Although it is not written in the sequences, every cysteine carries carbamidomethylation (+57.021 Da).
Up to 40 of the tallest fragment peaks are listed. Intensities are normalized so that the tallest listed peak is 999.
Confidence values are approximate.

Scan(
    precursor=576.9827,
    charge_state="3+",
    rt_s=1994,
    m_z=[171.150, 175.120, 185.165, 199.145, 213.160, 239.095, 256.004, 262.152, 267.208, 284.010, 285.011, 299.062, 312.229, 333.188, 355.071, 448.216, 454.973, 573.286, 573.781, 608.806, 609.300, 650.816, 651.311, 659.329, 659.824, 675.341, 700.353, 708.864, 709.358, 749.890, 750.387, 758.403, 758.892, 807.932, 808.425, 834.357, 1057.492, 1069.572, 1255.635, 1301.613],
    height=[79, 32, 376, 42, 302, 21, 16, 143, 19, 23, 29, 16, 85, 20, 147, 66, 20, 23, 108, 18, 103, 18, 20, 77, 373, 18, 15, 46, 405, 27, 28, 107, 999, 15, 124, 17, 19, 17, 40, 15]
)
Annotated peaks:
* 175.120 = y1 +R
* 262.152 = y2 +S
* 448.216 = y4 +GE
* 834.357 = y7 +Q[Deamidated]QE
* 573.781 = y10++ +GVR
* 609.300 = y11++ +A
* 659.824 = y12++ +T
* 709.358 = y13++ +V
* 758.892 = y14++ +V
* 808.425 = y15++ +V
* 213.160 = b2 +IV
* 312.229 = b3 +V
* 1301.613 = y12-NH3
* 650.816 = y12-H2O++
* 651.311 = y12-NH3++
* 700.353 = y13-H2O++
* 749.890 = y14-H2O++
* 185.165 = a2
* 171.150 = internal VV-CO
* 199.145 = internal VV
* 750.387 = y14-H2O++ isotope
Suggested sequence: IVVVTAGVRQ[Deamidated]QEGESR
How sure: 60%
Competing matches: IVVVTAGVRQQ[Deamidated]EGESR - 40%
Localization is not certain.
Protein match: L-lactate dehydrogenase B chain (LDHB, P07195)
Protein positions: 92-107
Species: Homo sapiens

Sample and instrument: This one is from Homo sapiens. The proteins underwent trypsin digestion. The experiment used HCD for fragmentation.